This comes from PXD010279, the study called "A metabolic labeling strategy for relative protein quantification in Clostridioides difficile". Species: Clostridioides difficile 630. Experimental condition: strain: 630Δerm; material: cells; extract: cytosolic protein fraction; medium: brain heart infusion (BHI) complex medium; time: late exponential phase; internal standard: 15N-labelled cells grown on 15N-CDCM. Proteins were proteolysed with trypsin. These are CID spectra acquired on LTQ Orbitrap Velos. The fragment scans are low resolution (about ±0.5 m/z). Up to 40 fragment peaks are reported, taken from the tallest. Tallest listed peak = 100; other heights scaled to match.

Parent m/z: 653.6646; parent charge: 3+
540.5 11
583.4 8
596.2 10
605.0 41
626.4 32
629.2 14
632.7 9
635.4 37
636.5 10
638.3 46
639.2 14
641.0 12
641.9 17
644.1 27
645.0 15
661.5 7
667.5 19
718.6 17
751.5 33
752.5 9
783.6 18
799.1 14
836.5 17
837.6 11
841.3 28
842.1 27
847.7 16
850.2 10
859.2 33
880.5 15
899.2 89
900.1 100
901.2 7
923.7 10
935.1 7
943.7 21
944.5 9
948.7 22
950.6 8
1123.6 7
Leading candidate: IENRIPINEEIN(+0.98)DFNK
Confidence: uncertain, 50%
Runners-up: IENRIPINEEINDFN(+0.98)K (uncertain, 45%)
Too few site-determining ions to place the modification firmly.
Protein match: Riboflavin biosynthesis protein RibBA (ribBA, Q186Q4)
Location: 365-380
Taxon: Clostridioides difficile
Interpreted peaks for the first candidate: b9^2 = 540.5, b10^2 = 605.0, b5 = 626.4, y5 = 638.3, y5+i = 639.2, b11^2 = 661.5, y11^2 = 667.5, y6 = 751.5, y6+i = 752.5, b7 = 836.5, b7+i = 837.6, b14^2 or y14-H2O^2 = 850.2, y14^2 = 859.2, y7 = 880.5, y15^2 = 923.7, b8 = 950.6, y9 = 1123.6